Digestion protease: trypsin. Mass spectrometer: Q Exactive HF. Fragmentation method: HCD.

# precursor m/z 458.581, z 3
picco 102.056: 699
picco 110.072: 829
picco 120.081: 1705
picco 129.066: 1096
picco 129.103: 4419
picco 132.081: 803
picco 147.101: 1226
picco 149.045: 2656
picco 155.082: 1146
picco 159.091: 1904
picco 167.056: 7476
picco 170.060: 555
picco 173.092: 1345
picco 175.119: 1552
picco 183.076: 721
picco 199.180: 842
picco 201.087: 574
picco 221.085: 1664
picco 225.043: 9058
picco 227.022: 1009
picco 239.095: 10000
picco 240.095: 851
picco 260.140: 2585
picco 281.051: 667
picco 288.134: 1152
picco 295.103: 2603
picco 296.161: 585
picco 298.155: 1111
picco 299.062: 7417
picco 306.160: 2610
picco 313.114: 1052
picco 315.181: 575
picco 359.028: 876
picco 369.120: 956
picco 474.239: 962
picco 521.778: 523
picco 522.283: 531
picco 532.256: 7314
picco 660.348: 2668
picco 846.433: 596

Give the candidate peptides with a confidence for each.
EALLTWKPEMR
ID confidence: 0.99

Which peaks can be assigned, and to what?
{"175.119": "y1", "306.160": "y2", "532.256": "y4", "660.348": "y5", "846.433": "y6", "474.239": "y7++", "201.087": "b2", "521.778": "y8-H2O++", "183.076": "b2-H2O", "296.161": "b3-H2O", "102.056": "a1", "173.092": "a2", "159.091": "imm W", "522.283": "y8-H2O++ isotope"}

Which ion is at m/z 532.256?
Ion: y4. m/z: 532.256. Corresponds to the last 4 residues (PEMR), charge 1+.